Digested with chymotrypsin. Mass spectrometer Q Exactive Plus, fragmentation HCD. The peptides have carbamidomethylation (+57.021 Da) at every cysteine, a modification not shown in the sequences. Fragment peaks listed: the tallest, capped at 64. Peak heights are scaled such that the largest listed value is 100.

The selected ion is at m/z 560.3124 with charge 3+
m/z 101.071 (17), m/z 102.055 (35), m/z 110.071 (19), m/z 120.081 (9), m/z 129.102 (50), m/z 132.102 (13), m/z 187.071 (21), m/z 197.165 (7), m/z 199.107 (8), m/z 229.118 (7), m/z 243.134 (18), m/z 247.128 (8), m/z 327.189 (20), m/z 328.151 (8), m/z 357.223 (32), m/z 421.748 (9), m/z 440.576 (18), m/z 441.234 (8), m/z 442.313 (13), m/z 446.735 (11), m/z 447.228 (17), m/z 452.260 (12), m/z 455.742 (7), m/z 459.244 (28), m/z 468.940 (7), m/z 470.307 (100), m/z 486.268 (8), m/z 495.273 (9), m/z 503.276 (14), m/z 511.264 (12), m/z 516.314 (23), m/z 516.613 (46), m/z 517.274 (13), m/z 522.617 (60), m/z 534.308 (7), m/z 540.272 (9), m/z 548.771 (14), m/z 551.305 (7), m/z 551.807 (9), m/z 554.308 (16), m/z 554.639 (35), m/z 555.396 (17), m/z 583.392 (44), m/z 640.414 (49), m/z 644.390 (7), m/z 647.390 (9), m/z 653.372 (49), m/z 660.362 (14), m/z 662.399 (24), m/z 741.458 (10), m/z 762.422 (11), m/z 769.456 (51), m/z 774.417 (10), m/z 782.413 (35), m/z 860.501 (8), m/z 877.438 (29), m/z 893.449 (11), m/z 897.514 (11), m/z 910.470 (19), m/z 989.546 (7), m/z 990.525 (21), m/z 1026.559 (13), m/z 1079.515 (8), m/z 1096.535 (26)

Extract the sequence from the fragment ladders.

At charge 3+, a precursor m/z of 560.3124 gives a neutral mass of 1677.915 Da.

y-ion series, C-terminus onward, starting at 19.018 (water plus a proton):
y1 132.102: +113.084 = L/I
y2 247.128: +115.026 = D
y4 516.314: +269.186 = tentatively L/I + R, order unknown
y5 653.372: +137.058 = H
y6 782.413: +129.041 = E
y7 910.470: +128.057 = Q
y? 1096.535: +186.065 = tentatively W, or A + D, or E + G, order unknown
From the last y ion to the intact peptide (MH+): 582.39 = a stretch of undetermined residues

Reading the b ions from the N-terminus, with a proton (1.007) as the start:
b? 357.223: +356.216 = a stretch of undetermined residues
b? 470.307: +113.084 = L/I
b? 583.392: +113.085 = L/I
b? 640.414: +57.022 = G
b? 769.456: +129.042 = E
b? 897.514: +128.058 = Q
b? 1026.559: +129.045 = E

Putting the steps together: [356.216]LLGEQEH[269.186]DL. This is not a full sequence. I and L are not distinguished.

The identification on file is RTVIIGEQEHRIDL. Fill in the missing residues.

RTV weighs 356.217, for the gap of 356.216.
RI weighs 269.185, for the gap of 269.186.
Total: 1677.916 Da calculated, 1677.915 Da from the precursor.

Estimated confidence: high
Identified fragments: 470.307 (b4); 769.456 (b7); 653.372 (y5); 640.414 (b6); 583.392 (b5); 782.413 (y6); 554.639 (p-NH3^3+); 102.055 (E immonium); 357.223 (b3); 1096.535 (y9); 516.314 (y4); 187.071 (internal-GE); 327.189 (y5^2+); 910.470 (y7); 110.071 (H immonium); 447.228 (y7-NH3^2+); 555.396 (a5); 101.071 (Q immonium); 554.308 (p-H2O^3+); 660.362 (b11^2+); 548.771 (y9^2+); 1026.559 (b9); 132.102 (y1); 442.313 (a4); 897.514 (b8); 446.735 (y7-H2O^2+); 893.449 (y7-NH3); 774.417 (b13^2+); 741.458 (a7); 1079.515 (y9-NH3); 247.128 (y2); 229.118 (y2-H2O); 455.742 (y7^2+)